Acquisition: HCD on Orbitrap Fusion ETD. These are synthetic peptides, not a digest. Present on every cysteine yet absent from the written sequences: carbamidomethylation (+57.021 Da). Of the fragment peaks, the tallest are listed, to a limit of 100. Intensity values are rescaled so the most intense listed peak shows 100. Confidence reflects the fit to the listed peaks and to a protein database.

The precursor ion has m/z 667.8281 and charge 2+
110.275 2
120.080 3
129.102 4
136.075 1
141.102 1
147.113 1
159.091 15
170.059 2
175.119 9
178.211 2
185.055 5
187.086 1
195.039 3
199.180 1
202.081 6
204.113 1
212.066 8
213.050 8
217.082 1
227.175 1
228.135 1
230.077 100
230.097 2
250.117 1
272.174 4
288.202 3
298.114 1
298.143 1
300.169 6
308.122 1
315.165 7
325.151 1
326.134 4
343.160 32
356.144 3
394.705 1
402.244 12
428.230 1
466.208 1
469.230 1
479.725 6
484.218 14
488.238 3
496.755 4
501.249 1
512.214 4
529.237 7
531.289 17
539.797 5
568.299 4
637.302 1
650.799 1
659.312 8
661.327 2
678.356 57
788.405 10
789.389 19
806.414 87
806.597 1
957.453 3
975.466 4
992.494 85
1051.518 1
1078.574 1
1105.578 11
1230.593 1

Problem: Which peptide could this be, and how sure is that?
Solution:
- DNLWQFENLR [0.99]

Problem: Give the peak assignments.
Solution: F immonium = 120.080; W immonium = 159.091; y1 = 175.119; a2 = 202.081; b2-H2O = 212.066; b2-NH3 = 213.050; internal-NL = 228.135; b2 = 230.077; internal-LW-CO = 272.174; y2 = 288.202; internal-LW = 300.169; a3 = 315.165; b3-H2O = 325.151; b3-NH3 = 326.134; b3 = 343.160; y6-H2O++ = 394.705; y3 = 402.244; internal-LWQ = 428.230; y7-NH3++ = 488.238; y7++ = 496.755; a4 = 501.249; b4-NH3 = 512.214; b4 = 529.237; y4 = 531.289; precursor-NH3++ = 659.312; y5-NH3 = 661.327; y5 = 678.356; y6-H2O = 788.405; y6-NH3 = 789.389; y6 = 806.414; y7-NH3 = 975.466; y7 = 992.494; y8 = 1105.578

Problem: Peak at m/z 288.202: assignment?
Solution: The signal at m/z 288.202 corresponds to y2, namely the last 2 residues (LR), charge 1+.

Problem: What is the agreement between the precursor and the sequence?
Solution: The deviation from the calculated m/z of 667.8280 is +0.1 ppm.

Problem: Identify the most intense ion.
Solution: m/z 230.077, ion b2, the first 2 residues (DN), charge 1+.